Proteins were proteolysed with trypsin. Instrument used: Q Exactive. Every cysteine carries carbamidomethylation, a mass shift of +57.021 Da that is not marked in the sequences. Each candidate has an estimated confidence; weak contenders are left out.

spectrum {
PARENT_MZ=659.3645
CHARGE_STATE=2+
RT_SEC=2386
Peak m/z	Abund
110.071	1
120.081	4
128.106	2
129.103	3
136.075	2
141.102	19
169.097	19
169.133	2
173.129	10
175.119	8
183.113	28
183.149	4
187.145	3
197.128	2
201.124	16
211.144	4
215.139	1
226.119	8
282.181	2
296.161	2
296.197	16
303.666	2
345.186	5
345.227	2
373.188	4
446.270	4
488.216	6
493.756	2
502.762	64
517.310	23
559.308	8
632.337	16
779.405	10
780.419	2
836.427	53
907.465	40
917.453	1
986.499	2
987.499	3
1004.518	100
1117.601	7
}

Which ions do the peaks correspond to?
{"120.081": "immonium F", "141.102": "PA-CO internal", "169.097": "PA internal", "173.129": "a2", "175.119": "y1", "183.113": "b2-H2O", "183.149": "LP-CO internal", "187.145": "TL-CO internal", "197.128": "TL-H2O internal", "201.124": "b2", "211.144": "LP internal", "215.139": "TL internal", "226.119": "PAG internal", "282.181": "LPA internal", "296.197": "b3-H2O", "345.227": "y3", "373.188": "PAGF internal", "446.270": "y4", "488.216": "PAGFD internal", "493.756": "y10-H2O 2+", "502.762": "y10 2+", "517.310": "y5", "559.308": "y11 2+", "632.337": "y6", "779.405": "y7", "836.427": "y8", "907.465": "y9", "986.499": "y10-H2O", "987.499": "y10-NH3", "1004.518": "y10", "1117.601": "y11"}

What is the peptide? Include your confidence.
VTLPAGFDATAVR (99%)

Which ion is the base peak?
At m/z 1004.518: y10, corresponding to the last 10 residues (PAGFDATAVR), charge 1+.

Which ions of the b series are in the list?
b2.

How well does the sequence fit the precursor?
Computed m/z 659.3617, giving +4.2 ppm error.